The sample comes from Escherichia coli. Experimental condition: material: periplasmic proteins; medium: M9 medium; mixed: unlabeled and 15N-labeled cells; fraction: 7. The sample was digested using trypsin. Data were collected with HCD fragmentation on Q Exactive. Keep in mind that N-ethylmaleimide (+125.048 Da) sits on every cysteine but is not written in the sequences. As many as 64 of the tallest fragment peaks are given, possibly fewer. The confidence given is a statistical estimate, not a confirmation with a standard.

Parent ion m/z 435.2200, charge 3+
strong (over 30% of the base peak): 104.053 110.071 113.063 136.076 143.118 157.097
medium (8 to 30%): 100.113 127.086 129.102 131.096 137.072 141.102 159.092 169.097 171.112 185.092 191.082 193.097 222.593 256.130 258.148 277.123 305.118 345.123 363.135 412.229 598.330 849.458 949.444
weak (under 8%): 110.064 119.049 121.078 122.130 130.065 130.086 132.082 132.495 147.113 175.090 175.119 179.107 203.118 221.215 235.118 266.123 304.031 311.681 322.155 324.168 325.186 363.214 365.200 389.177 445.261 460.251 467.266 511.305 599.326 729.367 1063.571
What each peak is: 147.11 is y1 +K; 412.23 is y3 +HQ; 511.31 is y4 +V; 598.33 is y5 +S; 729.37 is y6 +M; 949.44 is y8 +GY; 185.09 is b2 +SP; 256.13 is b3 +A; 129.10 is y1-H2O; 130.09 is y1-NH3; 258.15 is y2-NH3; 157.10 is a2; 324.17 is internal-SVH; 325.19 is internal-PAVG; 104.05 is Imm-M; 110.07 is Imm-H; 136.08 is Imm-Y
Likeliest peptide: SPAVGYMSVHQK
Confidence: near certain
Elemental formula: C57H90N16O17S; Monoisotopic mass: 1302.6391 Da; Intensity explained: 42%; Bonds covered: 8 of 11; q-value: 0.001; From protein: 2-oxoglutarate dehydrogenase E1 component (sucA, P0AFG5); Species: Escherichia coli; Termini: one end was not made by the enzyme